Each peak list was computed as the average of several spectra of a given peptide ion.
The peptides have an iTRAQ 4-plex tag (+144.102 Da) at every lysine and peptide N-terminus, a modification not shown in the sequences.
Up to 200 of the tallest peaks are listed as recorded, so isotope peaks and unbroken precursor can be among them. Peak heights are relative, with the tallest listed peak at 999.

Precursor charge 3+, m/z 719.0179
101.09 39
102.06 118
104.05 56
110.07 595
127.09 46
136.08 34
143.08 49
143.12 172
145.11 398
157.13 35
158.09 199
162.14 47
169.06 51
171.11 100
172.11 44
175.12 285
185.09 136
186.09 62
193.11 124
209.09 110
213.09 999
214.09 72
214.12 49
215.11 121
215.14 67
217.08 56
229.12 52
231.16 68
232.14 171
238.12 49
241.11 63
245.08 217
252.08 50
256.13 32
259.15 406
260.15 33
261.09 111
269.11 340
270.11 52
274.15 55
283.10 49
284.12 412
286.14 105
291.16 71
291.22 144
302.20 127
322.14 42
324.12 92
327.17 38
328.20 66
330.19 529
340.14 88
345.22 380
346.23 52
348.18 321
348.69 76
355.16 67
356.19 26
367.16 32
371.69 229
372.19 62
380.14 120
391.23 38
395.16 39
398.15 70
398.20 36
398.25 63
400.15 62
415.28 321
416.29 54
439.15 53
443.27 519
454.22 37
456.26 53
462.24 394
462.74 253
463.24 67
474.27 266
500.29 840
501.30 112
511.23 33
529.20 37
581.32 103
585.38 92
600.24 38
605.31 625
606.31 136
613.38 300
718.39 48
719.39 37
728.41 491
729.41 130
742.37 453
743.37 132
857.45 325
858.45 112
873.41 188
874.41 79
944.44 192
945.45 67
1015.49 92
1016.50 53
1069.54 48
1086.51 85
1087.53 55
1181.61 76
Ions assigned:
175.12 → y(1) +R
232.14 → y(2) +G
345.22 → y(3) +I
474.27 → y(4) +E
605.31 → y(5) +M
742.37 → y(6) +H
371.69 → y(6) 2+
873.41 → y(7) +M
944.44 → y(8) +A
1015.49 → y(9) +A
1086.51 → y(10) +A
259.15 → b(1) +N
330.19 → b(2) +A
443.27 → b(3) +L
500.29 → b(4) +G
613.38 → b(5) +I
728.41 → b(6) +D
857.45 → b(7) +E
1069.54 → b(9) +PD
158.09 → y(1)-NH3
215.11 → y(2)-NH3
328.20 → y(3)-NH3
456.26 → y(4)-H2O
231.16 → a(1)
302.20 → a(2)
415.28 → a(3)
585.38 → a(5)
143.08 → int(AA)
143.12 → int(LG-CO)
171.11 → int(LG)
185.09 → int(PD-CO)
213.09 → int(PD)
214.12 → int(AAA)
217.08 → int(DE-CO)
229.12 → int(ID)
241.11 → int(MH-CO)
245.08 → int(DE)
261.09 → int(ME)
269.11 → int(MH)
284.12 → int(PDA)
286.14 → int(GID)
340.14 → int(AMH)
355.16 → int(PDAA)
380.14 → int(HME-H2O)
398.15 → int(HME)
400.15 → int(MHM)
511.23 → int(HMEI)
529.20 → int(MHME)
102.06 → imm(E)
104.05 → imm(M)
110.07 → imm(H)
145.11 → tag ion
214.09 → int(PD) isotope
260.15 → b(1) isotope
270.11 → int(MH) isotope
346.23 → y(3) isotope
372.19 → y(6) 2+ isotope
416.29 → a(3) isotope
501.30 → b(4) isotope
606.31 → y(5) isotope
729.41 → b(6) isotope
743.37 → y(6) isotope
858.45 → b(7) isotope
874.41 → y(7) isotope
945.45 → y(8) isotope
1016.50 → y(9) isotope
1087.53 → y(10) isotope
Assignment: NALGIDEPDAAAMHMEIGR, secure
Formula: C87[13C]3H147N26[15N]O30S2
Calculated mass: 2154.0320 Da
Species: Arabidopsis thaliana
Order not fixed by the main ion series: P8-D9

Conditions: Sample source (organism): Arabidopsis thaliana. Dissociation method: HCD.